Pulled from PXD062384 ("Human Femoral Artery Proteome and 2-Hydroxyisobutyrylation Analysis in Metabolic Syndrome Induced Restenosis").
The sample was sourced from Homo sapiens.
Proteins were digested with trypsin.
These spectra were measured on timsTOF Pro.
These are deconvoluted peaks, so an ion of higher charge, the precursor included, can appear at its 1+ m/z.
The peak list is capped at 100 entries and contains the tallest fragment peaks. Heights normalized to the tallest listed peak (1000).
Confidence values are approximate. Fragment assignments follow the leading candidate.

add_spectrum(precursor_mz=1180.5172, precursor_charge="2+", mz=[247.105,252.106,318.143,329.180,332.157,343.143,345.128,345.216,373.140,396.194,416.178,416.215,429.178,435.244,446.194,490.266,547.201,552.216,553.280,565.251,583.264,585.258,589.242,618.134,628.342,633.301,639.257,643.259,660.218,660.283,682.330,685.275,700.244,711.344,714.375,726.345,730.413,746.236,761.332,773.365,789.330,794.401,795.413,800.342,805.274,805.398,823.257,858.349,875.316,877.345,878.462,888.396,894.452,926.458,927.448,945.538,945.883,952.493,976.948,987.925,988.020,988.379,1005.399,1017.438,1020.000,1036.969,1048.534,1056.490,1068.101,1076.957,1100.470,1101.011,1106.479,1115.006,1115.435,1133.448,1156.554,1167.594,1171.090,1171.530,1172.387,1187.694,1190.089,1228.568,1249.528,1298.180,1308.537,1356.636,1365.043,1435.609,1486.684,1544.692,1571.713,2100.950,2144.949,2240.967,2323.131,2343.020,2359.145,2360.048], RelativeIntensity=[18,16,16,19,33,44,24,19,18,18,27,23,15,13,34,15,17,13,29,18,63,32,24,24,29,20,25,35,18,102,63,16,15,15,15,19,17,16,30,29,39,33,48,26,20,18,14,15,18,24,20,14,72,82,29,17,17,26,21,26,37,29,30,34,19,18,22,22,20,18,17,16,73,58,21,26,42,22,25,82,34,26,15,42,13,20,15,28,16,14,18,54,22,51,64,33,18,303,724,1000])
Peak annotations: y3 +AQN at 332.157, y4 +N at 446.194, y5 +H at 583.264, y6 +V at 682.330, y7 +L at 795.413, y8 +M at 926.458, y10 +TE at 1156.554, y14 at 1571.713, y19 at 2144.949, b3 +TNI at 329.180, b4 +S at 416.215, b6 +DE at 660.283, b7 +E at 789.330, b9 +SE at 1005.399, b10 +Q at 1133.448, y4-NH3 at 429.178, y20-H2O at 2240.967, b6-NH3 at 643.259, b8-H2O at 858.349, b9-NH3 at 988.379, b10-H2O at 1115.435, a7 at 761.332, prec-H2O^2+ at 1171.530, prec at 2360.048
Assignment: TNISDEESEQATEMLVHNAQN
Estimated confidence: 99%
Modifications: none
Precursor mass error: -1.5 ppm
Bond coverage: 14 of 20
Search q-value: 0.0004
From protein: Vinculin (VCL, P18206)
Position in protein: 1077-1097
Protein's organism: Homo sapiens
Observed mass: 2359.020 Da
Stretches of unproven order: T1-N2, D5-E6, S8-E9, T12-E13, A19-N21